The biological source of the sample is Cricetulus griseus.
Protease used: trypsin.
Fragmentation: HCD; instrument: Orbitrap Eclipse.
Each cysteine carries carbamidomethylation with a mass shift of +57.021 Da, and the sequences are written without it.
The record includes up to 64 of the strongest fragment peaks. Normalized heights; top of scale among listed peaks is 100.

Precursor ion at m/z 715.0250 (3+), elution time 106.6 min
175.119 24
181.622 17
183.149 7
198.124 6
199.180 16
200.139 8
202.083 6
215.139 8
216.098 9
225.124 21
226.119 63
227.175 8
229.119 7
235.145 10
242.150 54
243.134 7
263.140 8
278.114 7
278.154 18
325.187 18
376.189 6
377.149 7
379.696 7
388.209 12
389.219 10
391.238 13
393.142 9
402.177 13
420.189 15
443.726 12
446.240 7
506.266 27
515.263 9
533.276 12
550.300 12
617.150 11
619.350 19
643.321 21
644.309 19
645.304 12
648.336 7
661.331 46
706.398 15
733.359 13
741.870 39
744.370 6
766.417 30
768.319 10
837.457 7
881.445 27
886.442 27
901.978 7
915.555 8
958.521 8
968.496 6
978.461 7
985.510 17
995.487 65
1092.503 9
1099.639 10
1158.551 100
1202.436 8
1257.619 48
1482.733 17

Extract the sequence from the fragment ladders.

Precursor neutral mass is 2142.053 Da (m/z 715.0250, charge state 3+).

For the y series, read from the C-terminus and start from water plus a proton (19.018):
y2 278.154: +259.136 = a gap that fits K + M (order open)
y3 391.238: +113.084 = L/I
y4 506.266: +115.028 = D
y5 619.350: +113.084 = L/I
y6 766.417: +147.067 = F
y7 881.445: +115.028 = D
y8 995.487: +114.042 = N
y9 1158.551: +163.064 = Y
y10 1257.619: +99.068 = V
y12 1482.733: +225.114 = a gap that fits P + Q (order open)
MH+ exceeds the last y ion by 660.33, corresponding to residues not identified by this step

Beginning at a proton (1.007), read the b ions from the N-terminus:
b2 242.150: +241.143 = a gap that fits L/I + Q (order open)
b3 389.219: +147.069 = F
b4 446.240: +57.021 = G
b5 533.276: +87.036 = S
b6 661.331: +128.055 = Q
b8 886.442: +225.111 = a gap that fits P + Q (order open)
b9 985.510: +99.068 = V

So far the sequence reads [241.143 Da]FGSQ[225.111 Da]VYNDFLDL[259.136 Da], with masses in place of the unread parts. Mass does not tell L from I, so L stands for either.

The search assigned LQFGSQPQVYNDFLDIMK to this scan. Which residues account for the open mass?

LQ accounts for the 241.143 gap (calc. 241.143).
PQ accounts for the 225.111 gap (calc. 225.111).
MK accounts for the 259.136 gap (calc. 259.135).
Whole peptide: calculated 2142.046 Da, measured 2142.053.

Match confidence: 99%
Fragment ions:
198.124  int. QP-28
216.098  int. SQ
225.124  b2-17
226.119  int. QP
229.119  int. LD
235.145  int. VY-28
242.150  b2
263.140  int. VY
278.114  int. YN
278.154  y2
325.187  int. PQV
376.189  int. DFL
377.149  int. NDF
389.219  b3
391.238  y3
393.142  int. YND
420.189  int. QFGS
446.240  b4
506.266  y4
515.263  b5-18
533.276  b5
619.350  y5
643.321  b6-18
644.309  b6-17
661.331  b6
733.359  y12-17^2+
741.870  y12^2+
766.417  y6
881.445  y7
886.442  b8
978.461  y8-17
985.510  b9
995.487  y8
1158.551  y9
1257.619  y10
1482.733  y12